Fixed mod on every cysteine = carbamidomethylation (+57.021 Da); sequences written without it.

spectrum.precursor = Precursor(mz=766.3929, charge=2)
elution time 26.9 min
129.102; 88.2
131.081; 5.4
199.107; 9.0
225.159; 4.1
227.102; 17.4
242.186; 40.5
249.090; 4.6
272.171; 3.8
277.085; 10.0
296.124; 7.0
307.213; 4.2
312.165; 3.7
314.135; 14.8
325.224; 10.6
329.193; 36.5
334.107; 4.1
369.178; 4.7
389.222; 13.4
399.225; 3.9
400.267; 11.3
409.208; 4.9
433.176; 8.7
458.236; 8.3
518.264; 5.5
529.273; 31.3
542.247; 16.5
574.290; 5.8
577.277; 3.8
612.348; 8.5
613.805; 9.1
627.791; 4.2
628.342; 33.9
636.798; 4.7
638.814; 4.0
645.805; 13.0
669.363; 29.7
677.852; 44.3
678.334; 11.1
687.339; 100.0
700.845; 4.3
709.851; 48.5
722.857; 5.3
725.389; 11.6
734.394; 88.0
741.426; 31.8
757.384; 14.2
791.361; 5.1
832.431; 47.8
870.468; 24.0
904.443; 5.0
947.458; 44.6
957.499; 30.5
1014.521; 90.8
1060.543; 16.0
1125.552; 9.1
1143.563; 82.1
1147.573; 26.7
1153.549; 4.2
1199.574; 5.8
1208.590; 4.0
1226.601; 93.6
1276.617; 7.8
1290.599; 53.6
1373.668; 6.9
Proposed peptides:
- LKM[+15.9949]EGSEIVAEGPR: 99%
Mods: oxidation on M3
Mass error: +0.0 ppm
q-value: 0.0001
Neutral mass: 1530.771 Da
Order not shown by the fragments: P13-R14
Peaks accounted for:
  225.159 b2-NH3
  242.186 b2
  249.090 int M[+15.9949]E-CO
  272.171 y2
  277.085 int M[+15.9949]E
  312.165 y3-NH3
  325.224 b3-CH4SO
  329.193 y3
  334.107 int M[+15.9949]EG
  389.222 b3
  458.236 y4
  518.264 b4
  529.273 y5
  613.805 y12-CH4SO++
  628.342 y6
  636.798 y12-H2O++
  645.805 y12++
  677.852 y13-CH4SO++
  700.845 y13-H2O++
  709.851 y13++
  734.394 p-CH4SO++
  741.426 y7
  757.384 p-H2O++
  791.361 b7
  870.468 y8
  904.443 b8
  957.499 y9
  1014.521 y10
  1125.552 y11-H2O
  1143.563 y11
  1226.601 y12-CH4SO
  1290.599 y12

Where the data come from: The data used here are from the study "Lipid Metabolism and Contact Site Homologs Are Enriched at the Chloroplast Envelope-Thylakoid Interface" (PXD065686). Sample organism: Lathyrus oleraceus. Protease for the digest: trypsin. Instrument for these spectra: Orbitrap Eclipse.